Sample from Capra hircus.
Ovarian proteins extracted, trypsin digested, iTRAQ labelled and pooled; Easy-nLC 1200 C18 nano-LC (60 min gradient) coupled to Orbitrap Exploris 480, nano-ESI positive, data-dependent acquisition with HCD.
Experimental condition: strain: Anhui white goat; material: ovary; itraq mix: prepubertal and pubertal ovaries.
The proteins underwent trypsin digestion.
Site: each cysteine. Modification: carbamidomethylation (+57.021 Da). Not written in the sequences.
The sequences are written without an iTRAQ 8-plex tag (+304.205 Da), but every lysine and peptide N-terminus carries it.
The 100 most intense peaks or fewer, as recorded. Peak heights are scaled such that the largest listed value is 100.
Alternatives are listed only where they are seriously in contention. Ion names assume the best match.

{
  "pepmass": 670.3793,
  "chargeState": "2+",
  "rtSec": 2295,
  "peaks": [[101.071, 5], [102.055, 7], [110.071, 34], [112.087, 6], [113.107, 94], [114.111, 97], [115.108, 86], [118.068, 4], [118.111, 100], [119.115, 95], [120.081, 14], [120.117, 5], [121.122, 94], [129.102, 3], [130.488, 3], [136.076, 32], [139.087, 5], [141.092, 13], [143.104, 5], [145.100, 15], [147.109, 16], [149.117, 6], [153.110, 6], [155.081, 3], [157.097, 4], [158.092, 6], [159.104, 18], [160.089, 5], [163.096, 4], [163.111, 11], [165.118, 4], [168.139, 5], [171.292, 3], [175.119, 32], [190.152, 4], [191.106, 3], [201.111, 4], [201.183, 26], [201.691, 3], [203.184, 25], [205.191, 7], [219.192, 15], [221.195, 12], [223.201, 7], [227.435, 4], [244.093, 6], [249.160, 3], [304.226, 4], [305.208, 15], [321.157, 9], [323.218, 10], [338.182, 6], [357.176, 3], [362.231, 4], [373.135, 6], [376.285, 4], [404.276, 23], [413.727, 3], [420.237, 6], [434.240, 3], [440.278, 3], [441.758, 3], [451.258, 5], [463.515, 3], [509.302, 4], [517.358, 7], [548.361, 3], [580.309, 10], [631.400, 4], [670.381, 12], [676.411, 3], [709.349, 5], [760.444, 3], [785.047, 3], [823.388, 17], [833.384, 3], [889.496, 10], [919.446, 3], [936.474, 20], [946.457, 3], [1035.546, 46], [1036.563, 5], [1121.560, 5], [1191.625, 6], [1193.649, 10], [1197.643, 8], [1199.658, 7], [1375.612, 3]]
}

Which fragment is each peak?
102.055: imm. E, 112.087: imm. R-NH3, 113.107: reporter, 114.111: reporter, 115.108: reporter, 118.111: reporter, 119.115: reporter, 120.117: reporter, 121.122: reporter, 136.076: imm. Y, 158.092: y1-NH3, 175.119: y1, 305.208: whole tag, 321.157: y2-NH3, 338.182: y2, 357.176: internal INE, 373.135: internal NEE, 376.285: a1, 404.276: b1, 434.240: y3-NH3, 451.258: y3, 517.358: b2, 580.309: y4, 631.400: b3, 709.349: y5, 760.444: b4, 823.388: y6, 889.496: b5, 919.446: y7-NH3, 936.474: y7

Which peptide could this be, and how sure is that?
VINEELYR
Probability: 0.99
Alternative assignments: none

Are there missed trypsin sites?
The peptide contains none.

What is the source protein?
Type II inositol 1,4,5-trisphosphate 5-phosphatase (INPP5B, A0A452E8A1), residues 645 to 652 (shared; other genes: 1).